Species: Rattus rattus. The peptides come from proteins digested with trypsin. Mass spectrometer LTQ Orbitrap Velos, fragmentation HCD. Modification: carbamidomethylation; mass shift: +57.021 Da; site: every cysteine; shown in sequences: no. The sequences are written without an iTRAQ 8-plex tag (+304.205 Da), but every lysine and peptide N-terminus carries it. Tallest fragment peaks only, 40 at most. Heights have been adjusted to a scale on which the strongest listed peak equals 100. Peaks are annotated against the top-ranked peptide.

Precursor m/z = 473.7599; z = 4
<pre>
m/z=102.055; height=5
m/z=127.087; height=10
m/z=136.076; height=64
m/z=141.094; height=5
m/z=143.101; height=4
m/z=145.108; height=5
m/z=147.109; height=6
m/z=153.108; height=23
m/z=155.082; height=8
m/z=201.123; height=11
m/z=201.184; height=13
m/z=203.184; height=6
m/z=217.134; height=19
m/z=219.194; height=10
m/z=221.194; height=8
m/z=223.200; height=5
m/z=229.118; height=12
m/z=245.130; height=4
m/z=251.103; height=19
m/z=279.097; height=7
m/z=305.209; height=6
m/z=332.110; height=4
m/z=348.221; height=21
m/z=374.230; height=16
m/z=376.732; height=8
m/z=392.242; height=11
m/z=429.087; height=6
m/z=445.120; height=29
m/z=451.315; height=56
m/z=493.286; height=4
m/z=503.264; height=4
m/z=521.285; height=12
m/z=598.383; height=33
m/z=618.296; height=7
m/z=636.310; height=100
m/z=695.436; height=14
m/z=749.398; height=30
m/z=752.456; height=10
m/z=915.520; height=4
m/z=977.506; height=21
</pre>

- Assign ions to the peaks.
  636.310: b3, 136.076: immonium Y, 451.315: y1, 598.383: y2, 749.398: b4, 348.221: y3^2+, 977.506: b6, 251.103: int. DY-28, 217.134: int. PF-28, 695.436: y3, 521.285: b2, 229.118: int. DI, 201.123: int. DI-28, 392.242: b1, 127.087: int. GP-28, 752.456: y4, 155.082: int. GP, 376.732: y4^2+, 279.097: int. DY, 618.296: b3-18, 305.209: intact tag, 102.055: immonium E, 245.130: int. PF, 915.520: y5, 493.286: a2

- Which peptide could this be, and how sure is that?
  SEDILDYGPFK
Probability correct: 0.99

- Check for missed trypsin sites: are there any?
  No.